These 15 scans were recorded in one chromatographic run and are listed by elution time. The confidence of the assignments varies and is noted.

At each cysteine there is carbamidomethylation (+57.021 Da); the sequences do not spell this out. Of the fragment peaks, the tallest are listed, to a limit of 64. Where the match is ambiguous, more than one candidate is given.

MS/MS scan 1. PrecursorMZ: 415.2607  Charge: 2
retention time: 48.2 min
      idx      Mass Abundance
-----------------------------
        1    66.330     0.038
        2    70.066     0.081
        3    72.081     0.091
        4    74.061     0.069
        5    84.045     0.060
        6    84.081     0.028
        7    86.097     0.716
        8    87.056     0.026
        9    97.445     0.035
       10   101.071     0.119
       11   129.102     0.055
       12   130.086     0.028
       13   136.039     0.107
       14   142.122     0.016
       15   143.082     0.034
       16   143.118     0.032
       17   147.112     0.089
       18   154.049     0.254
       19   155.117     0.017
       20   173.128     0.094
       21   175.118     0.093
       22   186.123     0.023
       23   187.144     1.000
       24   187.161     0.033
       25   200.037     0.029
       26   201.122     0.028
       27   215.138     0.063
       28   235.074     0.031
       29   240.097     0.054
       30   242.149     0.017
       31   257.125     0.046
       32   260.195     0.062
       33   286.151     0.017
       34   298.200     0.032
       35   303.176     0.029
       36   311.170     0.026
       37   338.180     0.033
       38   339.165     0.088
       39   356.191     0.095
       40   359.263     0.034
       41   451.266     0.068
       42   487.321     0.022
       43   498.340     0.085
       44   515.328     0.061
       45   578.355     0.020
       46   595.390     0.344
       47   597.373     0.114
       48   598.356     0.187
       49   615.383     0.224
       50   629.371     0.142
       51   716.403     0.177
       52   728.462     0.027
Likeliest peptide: TIQNLIK
Match probability: 80%
Matched peaks:
mz,ion
147.112,y1
260.195,y2
487.321,y4
615.383,y5
728.462,y6
215.138,b2
129.102,y1-H2O
130.086,y1-NH3
598.356,y5-NH3
74.061,a1
187.144,a2
242.149,int IQ
356.191,int IQN
84.045,imm. Q-NH3
84.081,imm. K-NH3
86.097,imm. L/I
87.056,imm. N
101.071,imm. Q

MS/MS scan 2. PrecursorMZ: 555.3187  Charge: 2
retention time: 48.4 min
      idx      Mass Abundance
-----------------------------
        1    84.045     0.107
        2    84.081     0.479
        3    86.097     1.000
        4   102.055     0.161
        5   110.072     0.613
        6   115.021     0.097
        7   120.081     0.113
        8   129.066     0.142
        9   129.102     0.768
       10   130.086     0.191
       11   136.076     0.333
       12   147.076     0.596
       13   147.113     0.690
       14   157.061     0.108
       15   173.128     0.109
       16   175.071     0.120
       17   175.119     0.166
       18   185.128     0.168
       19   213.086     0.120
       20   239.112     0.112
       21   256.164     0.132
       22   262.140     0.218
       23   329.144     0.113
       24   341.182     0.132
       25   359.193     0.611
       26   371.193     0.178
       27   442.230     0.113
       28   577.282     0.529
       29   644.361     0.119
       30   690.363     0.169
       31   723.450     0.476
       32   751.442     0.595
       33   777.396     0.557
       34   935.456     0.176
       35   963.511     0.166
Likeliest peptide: no peptide assigned

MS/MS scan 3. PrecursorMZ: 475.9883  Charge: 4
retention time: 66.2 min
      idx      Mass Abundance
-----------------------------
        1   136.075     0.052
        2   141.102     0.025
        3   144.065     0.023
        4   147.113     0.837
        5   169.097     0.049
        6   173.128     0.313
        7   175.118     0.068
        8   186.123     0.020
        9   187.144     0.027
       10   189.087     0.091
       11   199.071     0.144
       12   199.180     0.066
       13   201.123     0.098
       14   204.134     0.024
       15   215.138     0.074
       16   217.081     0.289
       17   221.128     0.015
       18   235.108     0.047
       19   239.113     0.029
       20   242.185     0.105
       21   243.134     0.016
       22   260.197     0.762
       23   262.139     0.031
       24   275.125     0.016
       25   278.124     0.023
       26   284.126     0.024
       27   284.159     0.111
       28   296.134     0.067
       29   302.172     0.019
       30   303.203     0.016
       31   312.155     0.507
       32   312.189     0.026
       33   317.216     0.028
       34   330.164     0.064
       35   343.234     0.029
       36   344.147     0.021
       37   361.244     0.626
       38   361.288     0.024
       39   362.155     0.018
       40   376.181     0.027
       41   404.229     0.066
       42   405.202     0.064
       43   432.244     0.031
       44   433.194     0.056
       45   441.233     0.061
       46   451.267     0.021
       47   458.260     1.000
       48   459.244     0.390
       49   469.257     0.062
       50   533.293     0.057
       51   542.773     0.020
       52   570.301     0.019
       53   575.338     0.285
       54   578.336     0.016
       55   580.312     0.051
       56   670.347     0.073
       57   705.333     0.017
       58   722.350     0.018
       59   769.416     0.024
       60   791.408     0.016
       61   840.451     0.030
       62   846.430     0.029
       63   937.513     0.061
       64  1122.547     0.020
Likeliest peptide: unassigned

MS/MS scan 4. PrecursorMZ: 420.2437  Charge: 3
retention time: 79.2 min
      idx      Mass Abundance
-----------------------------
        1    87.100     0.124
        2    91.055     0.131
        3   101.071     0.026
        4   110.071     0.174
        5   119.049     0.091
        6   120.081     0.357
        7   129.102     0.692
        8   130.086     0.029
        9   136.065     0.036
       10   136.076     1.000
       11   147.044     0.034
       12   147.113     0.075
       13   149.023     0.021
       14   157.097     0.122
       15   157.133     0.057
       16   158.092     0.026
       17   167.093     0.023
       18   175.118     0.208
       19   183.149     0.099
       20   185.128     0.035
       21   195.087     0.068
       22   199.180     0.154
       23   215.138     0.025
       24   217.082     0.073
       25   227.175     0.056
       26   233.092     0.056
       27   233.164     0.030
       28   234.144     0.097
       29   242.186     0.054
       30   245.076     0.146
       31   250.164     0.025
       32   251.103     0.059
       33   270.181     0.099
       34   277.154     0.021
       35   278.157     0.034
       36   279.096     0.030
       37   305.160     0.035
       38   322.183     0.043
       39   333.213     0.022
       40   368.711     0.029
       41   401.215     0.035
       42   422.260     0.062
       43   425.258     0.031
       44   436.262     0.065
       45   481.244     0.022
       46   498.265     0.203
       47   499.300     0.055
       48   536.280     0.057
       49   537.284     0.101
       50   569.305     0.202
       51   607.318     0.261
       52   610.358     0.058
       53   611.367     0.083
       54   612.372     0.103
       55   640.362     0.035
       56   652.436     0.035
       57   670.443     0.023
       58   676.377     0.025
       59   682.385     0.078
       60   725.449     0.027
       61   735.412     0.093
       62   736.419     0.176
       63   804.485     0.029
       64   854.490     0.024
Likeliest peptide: unidentified

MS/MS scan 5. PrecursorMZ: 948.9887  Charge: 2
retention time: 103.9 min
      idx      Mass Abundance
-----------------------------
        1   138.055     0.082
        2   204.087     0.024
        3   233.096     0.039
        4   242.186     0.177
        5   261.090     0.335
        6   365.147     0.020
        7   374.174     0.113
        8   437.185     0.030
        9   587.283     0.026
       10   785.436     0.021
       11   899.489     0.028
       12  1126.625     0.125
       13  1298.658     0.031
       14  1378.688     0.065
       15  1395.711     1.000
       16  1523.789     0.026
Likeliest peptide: MELKPGDNLNVNFHLR
Match probability: 90%
Mass error: -2.5 ppm
Share of listed intensity explained: 92%
Matched peaks:
mz,ion
785.436,y6
899.489,y7
1126.625,y9
1298.658,y11
1395.711,y12
1523.789,y13
261.090,b2
374.174,b3
1378.688,y12-NH3
233.096,a2
242.186,int LK

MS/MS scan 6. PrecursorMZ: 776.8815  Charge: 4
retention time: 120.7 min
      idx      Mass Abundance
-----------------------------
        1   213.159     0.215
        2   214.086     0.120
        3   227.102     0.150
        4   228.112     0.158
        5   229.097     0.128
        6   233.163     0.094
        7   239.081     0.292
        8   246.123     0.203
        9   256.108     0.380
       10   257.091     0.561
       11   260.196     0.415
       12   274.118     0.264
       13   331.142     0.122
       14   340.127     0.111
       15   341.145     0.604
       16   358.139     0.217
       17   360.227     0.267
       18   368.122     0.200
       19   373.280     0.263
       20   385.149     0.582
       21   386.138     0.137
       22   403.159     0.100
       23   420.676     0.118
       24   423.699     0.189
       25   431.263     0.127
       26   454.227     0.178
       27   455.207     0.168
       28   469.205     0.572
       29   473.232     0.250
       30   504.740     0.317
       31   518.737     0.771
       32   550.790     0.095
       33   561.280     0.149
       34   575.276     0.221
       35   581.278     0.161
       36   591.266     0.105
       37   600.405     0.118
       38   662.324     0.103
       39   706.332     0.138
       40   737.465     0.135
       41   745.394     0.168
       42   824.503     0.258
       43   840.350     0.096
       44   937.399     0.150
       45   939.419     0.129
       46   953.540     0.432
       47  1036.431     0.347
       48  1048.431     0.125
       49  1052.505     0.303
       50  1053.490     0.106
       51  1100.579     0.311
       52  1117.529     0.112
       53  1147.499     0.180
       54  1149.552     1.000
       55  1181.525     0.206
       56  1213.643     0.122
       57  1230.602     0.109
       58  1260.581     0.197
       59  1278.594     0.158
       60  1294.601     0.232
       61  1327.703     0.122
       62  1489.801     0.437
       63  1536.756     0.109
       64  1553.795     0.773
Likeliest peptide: WSEPPTCLHACVIPENIM(ox)ESHNIILK
Match probability: 90%
Mass error: +1.3 ppm
Share of listed intensity explained: 39%
Matched peaks:
mz,ion
260.196,y2
373.280,y3
600.405,y5
737.465,y6
824.503,y7
953.540,y8
1100.579,y9
550.790,y9(2+)
1327.703,y11
1553.795,y13
274.118,b2
403.159,b3
1489.801,y13-CH4SO
1536.756,y13-NH3
256.108,b2-H2O
385.149,b3-H2O
246.123,a2
331.142,int ACV
341.145,int PEN
454.227,int IPEN
706.332,int PPTCLH

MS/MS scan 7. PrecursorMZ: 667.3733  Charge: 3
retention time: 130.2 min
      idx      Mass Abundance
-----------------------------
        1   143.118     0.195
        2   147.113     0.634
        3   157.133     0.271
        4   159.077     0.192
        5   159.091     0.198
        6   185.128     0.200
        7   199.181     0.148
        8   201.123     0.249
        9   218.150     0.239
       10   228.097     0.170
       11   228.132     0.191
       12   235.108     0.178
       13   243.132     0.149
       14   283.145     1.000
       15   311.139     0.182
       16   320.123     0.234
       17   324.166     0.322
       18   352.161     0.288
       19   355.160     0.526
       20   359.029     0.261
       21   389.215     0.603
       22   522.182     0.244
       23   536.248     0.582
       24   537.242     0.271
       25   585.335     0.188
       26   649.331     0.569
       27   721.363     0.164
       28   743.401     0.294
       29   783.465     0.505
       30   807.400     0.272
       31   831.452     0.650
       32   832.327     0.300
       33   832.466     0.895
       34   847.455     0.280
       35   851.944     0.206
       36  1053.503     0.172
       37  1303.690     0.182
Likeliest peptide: not identified

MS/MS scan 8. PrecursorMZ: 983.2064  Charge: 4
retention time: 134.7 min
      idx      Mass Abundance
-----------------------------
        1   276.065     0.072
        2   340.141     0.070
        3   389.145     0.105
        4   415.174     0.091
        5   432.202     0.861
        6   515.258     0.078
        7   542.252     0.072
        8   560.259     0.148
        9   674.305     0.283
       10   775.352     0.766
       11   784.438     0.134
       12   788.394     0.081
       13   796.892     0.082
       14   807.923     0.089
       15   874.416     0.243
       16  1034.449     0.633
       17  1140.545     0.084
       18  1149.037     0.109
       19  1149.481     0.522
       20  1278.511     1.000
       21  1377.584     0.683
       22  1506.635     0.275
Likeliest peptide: HTYLLRPSQFYGELCDLSDKEVEDCVTNQPCR
Match probability: 90%
Mass error: +3.7 ppm
Share of listed intensity explained: 95%
Matched peaks:
mz,ion
432.202,y3
560.259,y4
674.305,y5
775.352,y6
874.416,y7
1034.449,y8
1149.481,y9
1278.511,y10
1377.584,y11
1506.635,y12
515.258,b4
784.438,b6
796.892,b13(2+)
415.174,y3-NH3
542.252,y4-H2O
788.394,b13-NH3(2+)
276.065,int CD
389.145,int LCD

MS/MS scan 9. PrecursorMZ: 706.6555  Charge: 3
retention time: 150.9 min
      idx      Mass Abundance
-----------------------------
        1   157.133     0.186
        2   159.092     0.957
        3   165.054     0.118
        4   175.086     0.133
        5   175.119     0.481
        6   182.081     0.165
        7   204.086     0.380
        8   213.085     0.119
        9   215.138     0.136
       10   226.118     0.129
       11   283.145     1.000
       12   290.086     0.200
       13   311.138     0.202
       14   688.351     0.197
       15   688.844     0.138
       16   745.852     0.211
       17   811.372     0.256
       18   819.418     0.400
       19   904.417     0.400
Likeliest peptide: not identified

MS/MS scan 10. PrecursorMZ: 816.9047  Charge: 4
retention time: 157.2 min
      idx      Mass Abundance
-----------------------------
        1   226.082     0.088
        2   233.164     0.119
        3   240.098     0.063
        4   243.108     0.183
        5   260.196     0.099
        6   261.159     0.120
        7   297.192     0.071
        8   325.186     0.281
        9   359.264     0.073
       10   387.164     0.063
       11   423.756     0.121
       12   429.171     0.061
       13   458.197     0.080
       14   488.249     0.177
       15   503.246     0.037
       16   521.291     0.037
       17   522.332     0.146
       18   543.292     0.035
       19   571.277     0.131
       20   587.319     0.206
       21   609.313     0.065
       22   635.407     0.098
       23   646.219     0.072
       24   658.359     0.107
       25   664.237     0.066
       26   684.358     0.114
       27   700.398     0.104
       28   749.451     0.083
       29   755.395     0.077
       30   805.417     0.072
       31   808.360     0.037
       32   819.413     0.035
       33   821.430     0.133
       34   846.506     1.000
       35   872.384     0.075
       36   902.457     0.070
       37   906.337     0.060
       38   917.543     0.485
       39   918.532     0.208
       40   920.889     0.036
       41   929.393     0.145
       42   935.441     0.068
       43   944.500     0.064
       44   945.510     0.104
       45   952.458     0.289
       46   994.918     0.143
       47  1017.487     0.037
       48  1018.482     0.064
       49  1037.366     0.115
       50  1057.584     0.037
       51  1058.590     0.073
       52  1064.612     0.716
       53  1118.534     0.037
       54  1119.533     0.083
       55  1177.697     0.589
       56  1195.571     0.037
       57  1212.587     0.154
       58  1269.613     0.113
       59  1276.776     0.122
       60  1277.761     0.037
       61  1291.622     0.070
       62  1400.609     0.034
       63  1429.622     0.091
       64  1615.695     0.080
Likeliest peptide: NTQNLLHMPYGCGEQNMVLFAPNIYVLK
Match probability: 95%
Mass error: -1.0 ppm
Share of listed intensity explained: 77%
Matched peaks:
mz,ion
260.196,y2
359.264,y3
522.332,y4
635.407,y5
749.451,y6
846.506,y7
423.756,y7(2+)
917.543,y8
1064.612,y9
1177.697,y10
1276.776,y11
458.197,b4
571.277,b5
684.358,b6
821.430,b7
952.458,b8
1212.587,b10
1269.613,b11
1429.622,b12
1615.695,b14
808.360,b14(2+)
872.384,b15(2+)
929.393,b16(2+)
994.918,b17(2+)
935.441,b8-NH3
1195.571,b10-NH3
920.889,b16-NH3(2+)
233.164,int LF-CO
243.108,int QN
261.159,int LF
325.186,int PNI
429.171,int GEQN
488.249,int PNIY
587.319,int PNIYV
664.237,int PYGCGE
700.398,int PNIYVL
Likely also present: IKAEPLYELVTATDFAYSSTVK [z=3] - y5 521.291, y7 755.395, y8 902.457, b8 944.500, y9 1017.487, b9 1057.584, y10 1118.534

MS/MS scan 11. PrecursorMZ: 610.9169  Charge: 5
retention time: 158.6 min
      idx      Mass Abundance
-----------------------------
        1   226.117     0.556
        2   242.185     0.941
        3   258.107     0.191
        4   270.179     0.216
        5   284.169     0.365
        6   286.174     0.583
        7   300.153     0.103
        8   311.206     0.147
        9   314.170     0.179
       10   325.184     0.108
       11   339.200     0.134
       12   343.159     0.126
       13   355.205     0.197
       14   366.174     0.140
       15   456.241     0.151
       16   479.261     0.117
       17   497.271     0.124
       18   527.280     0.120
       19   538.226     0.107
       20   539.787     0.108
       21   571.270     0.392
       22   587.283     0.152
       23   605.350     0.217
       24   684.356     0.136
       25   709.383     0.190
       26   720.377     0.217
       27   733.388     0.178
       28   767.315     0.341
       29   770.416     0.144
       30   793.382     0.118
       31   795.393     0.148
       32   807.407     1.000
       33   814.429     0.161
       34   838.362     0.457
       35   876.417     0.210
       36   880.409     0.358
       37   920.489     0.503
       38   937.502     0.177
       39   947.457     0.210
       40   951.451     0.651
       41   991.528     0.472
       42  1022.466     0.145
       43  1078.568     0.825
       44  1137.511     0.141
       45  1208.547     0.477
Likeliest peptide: no peptide assigned

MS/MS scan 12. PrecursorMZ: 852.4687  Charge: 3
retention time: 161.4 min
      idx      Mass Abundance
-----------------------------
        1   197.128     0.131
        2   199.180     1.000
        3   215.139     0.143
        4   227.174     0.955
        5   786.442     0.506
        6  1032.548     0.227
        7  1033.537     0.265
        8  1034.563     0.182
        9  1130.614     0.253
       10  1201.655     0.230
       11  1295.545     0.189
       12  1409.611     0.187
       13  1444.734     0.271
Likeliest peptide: ILLTEISDILNEASEKGELIQAR
Match probability: 60%
Matched peaks:
mz,ion
786.442,y7
1130.614,y10
1201.655,y11
1444.734,y13
227.174,b2
199.180,a2
197.128,int LT-H2O
215.139,int LT

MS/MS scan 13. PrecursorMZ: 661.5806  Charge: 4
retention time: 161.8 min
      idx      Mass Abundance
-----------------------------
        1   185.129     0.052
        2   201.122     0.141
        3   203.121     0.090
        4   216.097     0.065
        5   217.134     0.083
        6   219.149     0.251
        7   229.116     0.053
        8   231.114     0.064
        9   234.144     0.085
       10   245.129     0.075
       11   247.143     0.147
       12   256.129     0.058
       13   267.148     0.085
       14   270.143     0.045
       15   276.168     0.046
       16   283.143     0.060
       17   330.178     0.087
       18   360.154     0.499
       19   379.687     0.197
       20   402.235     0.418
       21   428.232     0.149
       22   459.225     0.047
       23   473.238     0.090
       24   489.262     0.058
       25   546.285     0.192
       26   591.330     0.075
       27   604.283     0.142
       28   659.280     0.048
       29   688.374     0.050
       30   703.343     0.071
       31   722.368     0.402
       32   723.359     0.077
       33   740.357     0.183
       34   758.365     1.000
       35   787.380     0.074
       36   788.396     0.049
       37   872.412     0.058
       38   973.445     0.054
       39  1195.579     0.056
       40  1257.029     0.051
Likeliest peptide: FFKPAMPFDLMVFVTNPDGSPASK
Match probability: 90%
Mass error: +0.8 ppm
Share of listed intensity explained: 87%
Matched peaks:
mz,ion
234.144,y2
402.235,y4
489.262,y5
546.285,y6
758.365,y8
379.687,y8(2+)
872.412,y9
973.445,y10
591.330,b5
722.368,b6
740.357,y8-H2O
203.121,b3-H2O(2+)
267.148,a2
201.122,int VT
216.097,int TN
217.134,int PF-CO
219.149,int VF-CO
229.116,int DL
231.114,int MV
245.129,int PF
247.143,int VF
256.129,int SPA
276.168,int FK
360.154,int PFD
428.232,int KPAM
459.225,int DLMV
473.238,int PFDL
659.280,int PAMPFD
703.343,int PFDLMV

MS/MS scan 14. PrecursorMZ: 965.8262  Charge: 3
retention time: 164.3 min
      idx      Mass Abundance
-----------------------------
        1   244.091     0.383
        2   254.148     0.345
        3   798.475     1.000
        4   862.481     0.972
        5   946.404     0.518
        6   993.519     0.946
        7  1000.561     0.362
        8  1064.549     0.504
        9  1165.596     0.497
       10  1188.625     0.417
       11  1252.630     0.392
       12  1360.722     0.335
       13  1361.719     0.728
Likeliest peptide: DQATTSDNLFIAPVGISTAMGM(ox)ISLGLR
Match probability: 90%
Mass error: +1.7 ppm
Share of listed intensity explained: 81%
Matched peaks:
mz,ion
862.481,y8
993.519,y9
1064.549,y10
1165.596,y11
1252.630,y12
244.091,b2
946.404,b9
798.475,y8-CH4SO
1188.625,y12-CH4SO
254.148,int PVG

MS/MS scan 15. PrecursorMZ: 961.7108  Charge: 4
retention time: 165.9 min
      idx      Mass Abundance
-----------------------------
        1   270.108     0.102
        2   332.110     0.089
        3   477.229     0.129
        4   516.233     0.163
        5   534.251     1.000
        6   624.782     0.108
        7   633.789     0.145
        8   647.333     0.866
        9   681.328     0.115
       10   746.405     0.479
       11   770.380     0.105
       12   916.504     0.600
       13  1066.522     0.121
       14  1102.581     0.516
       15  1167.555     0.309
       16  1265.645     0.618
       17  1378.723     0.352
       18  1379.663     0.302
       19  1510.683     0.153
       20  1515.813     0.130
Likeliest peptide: ASEDLQNVAHNSLMAMAEETGEHLYWGLVLGSQDK
Match probability: 90%
Mass error: +6.8 ppm
Share of listed intensity explained: 98%
Matched peaks:
mz,ion
477.229,y4
534.251,y5
647.333,y6
746.405,y7
916.504,y9
1102.581,y10
1265.645,y11
1378.723,y12
1515.813,y13
1066.522,y19(2+)
1167.555,y21(2+)
516.233,b5
633.789,b12(2+)
1379.663,b13
1510.683,b14
270.108,b3-H2O
624.782,b12-H2O(2+)
681.328,b13-H2O(2+)
332.110,int SED

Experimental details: Proteolysis: trypsin. The instrument in this experiment was Q Exactive Plus.